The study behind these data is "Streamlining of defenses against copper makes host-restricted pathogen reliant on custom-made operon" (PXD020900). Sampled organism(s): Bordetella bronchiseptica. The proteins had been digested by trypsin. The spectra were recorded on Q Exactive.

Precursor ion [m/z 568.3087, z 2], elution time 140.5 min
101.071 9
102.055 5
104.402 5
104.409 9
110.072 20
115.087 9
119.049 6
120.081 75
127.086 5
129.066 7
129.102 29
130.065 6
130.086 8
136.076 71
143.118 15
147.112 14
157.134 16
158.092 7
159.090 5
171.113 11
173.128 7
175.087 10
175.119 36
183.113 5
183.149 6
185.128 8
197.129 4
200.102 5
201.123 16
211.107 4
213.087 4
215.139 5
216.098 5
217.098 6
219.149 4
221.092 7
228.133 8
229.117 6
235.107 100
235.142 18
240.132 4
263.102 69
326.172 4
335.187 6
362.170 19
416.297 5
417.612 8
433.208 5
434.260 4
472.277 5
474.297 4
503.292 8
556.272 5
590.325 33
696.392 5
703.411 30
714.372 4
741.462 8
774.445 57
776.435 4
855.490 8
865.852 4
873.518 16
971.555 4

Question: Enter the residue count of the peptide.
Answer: Residue count: 10.

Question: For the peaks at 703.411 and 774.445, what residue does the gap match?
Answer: Observed difference: 71.034. Matching residue: alanine (A). Residue mass: 71.037.

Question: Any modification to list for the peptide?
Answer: Modifications to report: none.

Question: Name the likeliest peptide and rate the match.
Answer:
1) DFVAISQTVR, probability 99%

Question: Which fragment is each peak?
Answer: a2 at 235.107 | imm F at 120.081 | b2 at 263.102 | y7 at 774.445 | y1 at 175.119 | y5 at 590.325 | y6 at 703.411 | b3 at 362.170 | y8 at 873.518 | internal-AI-CO at 157.134 | internal-IS at 201.123 | internal-VA-CO at 143.118 | internal-VA at 171.113 | imm Q at 101.071 | internal-AI at 185.128 | y4 at 503.292 | internal-IS-CO at 173.128 | y1-NH3 at 158.092 | internal-IS-H2O at 183.113 | b4 at 433.208 | internal-SQ at 216.098

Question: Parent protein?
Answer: Tripartite tricarboxylate transporter family receptor (L490_4003, A0ABR4RAA5), residues 116 to 125.

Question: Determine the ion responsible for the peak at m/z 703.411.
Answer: m/z 703.411 corresponds to y6, i.e. the last 6 residues (ISQTVR), charge 1+.